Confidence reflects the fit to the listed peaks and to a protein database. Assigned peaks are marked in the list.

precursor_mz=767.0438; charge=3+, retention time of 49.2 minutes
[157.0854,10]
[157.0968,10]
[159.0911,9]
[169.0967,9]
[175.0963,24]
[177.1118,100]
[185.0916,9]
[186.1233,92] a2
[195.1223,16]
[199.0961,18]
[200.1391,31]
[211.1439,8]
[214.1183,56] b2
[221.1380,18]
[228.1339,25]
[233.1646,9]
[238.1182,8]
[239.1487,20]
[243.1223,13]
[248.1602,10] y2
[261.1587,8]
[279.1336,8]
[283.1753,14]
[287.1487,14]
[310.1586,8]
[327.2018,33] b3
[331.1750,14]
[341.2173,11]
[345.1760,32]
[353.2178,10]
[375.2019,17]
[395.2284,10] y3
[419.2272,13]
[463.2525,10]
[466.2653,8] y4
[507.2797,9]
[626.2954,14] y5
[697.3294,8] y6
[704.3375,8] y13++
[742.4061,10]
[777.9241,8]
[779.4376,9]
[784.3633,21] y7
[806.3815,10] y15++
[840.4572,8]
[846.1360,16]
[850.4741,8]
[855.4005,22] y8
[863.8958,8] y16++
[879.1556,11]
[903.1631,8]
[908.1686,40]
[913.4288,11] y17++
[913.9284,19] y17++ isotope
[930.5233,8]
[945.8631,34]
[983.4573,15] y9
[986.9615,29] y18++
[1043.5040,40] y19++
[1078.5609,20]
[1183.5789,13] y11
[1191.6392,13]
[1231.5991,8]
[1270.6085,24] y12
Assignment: NVIFVDFGHSSLQASAC[Carbamidomethyl]AFTK [99%]
Molecular formula: C103H155N27O31S; Mass error: -0.3 ppm; Intensity explained: 39%; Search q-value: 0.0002

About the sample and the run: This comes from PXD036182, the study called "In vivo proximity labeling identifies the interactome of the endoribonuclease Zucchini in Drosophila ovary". Organism of origin: Drosophila melanogaster. The sample: material: ovary; extract: streptavidin-enriched biotinylated peptides. Proteins were proteolysed with trypsin. The fragmentation method was HCD, and the measurements were made on Orbitrap Eclipse.